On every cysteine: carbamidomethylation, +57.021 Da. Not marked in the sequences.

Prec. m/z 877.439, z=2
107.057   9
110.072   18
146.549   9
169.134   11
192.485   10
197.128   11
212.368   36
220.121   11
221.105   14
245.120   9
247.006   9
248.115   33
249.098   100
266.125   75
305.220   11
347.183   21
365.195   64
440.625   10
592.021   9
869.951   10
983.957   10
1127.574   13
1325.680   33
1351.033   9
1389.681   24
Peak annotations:
110.072	Imm-H
169.134	internal VP-CO
197.128	internal VP
248.115	b2-H2O
249.098	b2-NH3
266.125	b2
347.183	b3-H2O
365.195	b3
1325.680	y12-CH4SO
1389.681	y12
Top candidate: QHVPVYVTENM[Oxidation]VGHK
Chance of being right: 60%

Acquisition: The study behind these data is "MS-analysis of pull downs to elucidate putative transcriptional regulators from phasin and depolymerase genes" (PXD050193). The sample originates from Cupriavidus necator H16. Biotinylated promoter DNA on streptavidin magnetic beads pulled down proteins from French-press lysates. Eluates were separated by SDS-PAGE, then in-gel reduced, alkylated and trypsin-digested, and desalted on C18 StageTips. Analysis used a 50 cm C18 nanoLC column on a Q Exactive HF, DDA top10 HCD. The sample was digested using trypsin. Measurements were performed with Q Exactive HF as the instrument. The software merged each recognised isotope cluster into one peak at charge 1.